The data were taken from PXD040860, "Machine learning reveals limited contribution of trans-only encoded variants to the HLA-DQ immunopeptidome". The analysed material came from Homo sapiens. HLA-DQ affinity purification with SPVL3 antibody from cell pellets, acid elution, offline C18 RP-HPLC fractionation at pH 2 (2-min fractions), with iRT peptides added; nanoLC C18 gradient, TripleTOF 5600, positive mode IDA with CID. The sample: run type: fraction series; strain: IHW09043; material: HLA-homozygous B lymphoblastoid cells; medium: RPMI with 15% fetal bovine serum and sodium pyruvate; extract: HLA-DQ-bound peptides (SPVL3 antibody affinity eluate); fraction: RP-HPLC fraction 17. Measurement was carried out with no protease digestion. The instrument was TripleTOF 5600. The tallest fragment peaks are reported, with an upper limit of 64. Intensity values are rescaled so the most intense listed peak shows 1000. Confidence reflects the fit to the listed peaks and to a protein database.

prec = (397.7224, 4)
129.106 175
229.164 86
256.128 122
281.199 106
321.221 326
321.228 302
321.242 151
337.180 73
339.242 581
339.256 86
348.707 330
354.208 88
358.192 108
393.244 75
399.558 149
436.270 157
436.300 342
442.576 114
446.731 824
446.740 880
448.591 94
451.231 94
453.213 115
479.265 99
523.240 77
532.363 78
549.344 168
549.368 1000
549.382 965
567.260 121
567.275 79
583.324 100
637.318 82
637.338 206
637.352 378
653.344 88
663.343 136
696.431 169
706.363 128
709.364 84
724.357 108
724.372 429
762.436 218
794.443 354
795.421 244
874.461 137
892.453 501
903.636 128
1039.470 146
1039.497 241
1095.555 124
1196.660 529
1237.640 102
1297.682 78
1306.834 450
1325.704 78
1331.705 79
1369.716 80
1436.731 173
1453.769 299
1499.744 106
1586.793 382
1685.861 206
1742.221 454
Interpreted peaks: 256.128 [internal-PAS], 321.228 [b3-H2O], 339.242 [b3], 348.707 [b6^2], 354.208 [internal-PQK], 436.300 [b4], 446.731 [y9^2], 532.363 [b5-NH3], 549.382 [b5], 637.338 [y6], 696.431 [b6], 706.363 [y7-H2O], 724.372 [y7], 794.443 [p^2], 795.421 [y8], 874.461 [y9-H2O], 892.453 [y9], 1039.497 [y10]
Possible identities: {"KPIPIM[+15.9949]PASPQKGHA": 0.99}
Elemental formula: C71H118N20O19S; Matched intensity: 40%; Cleavages seen: 7 of 14; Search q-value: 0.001; Measured neutral mass: 1586.860 Da